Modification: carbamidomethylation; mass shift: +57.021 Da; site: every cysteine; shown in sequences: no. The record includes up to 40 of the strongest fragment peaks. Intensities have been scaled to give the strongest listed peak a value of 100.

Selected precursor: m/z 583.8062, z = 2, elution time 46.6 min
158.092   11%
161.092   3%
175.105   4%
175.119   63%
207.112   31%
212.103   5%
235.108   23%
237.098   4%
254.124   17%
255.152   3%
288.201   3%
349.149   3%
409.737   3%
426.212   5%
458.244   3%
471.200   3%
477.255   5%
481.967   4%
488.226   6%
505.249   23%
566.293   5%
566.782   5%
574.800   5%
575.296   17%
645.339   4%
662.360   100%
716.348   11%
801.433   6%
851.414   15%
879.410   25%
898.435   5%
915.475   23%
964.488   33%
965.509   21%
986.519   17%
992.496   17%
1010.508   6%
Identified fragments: 175.119 y1 +R, 288.201 y2 +L, 662.360 y6, 409.737 y7^2 +R, 235.108 b2 +YA, 349.149 b3 +N, 505.249 b4 +R, 716.348 b7 +PGG, 879.410 b8 +Y, 992.496 b9 +L, 158.092 y1-NH3, 645.339 y6-NH3, 801.433 y7-NH3, 915.475 y8-NH3, 458.244 y8-NH3^2, 986.519 y9-NH3, 488.226 b4-NH3, 207.112 a2, 477.255 a4, 851.414 a8, 574.800 prec-H2O^2, 575.296 prec-NH3^2, 212.103 int PGG
Matches:
1. YANRPGGYLR (near certain, 99%)
Calculated mass: 1165.5992 Da; Matched intensity: 78%; Backbone bonds with an ion: 6 of 9; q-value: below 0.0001; Source protein: Large ribosomal subunit protein bL17 (rplQ, O52761); Taxon: Pseudomonas aeruginosa; Neutral mass: 1165.598 Da; Order taken from the database: Y1-A2, P5-G7

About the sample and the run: Origin (species): Pseudomonas aeruginosa PAO1. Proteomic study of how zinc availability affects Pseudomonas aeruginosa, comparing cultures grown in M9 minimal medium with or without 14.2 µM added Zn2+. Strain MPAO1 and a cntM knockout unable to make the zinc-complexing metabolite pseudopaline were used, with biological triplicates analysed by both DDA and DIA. Cell pellets lysed in HEPES/SDS, benzonase, DTT/iodoacetamide, magnetic bead (SP3-like) clean-up, trypsin digestion; C18 nanoLC 240-min gradient on Q Exactive, DDA top10 and DIA 24 m/z windows. Experimental condition: material: cells; medium: M9 minimal medium; time: 16 h (mid-log phase). Peptides were generated by digestion with trypsin. Tandem mass spectra were obtained on Q Exactive.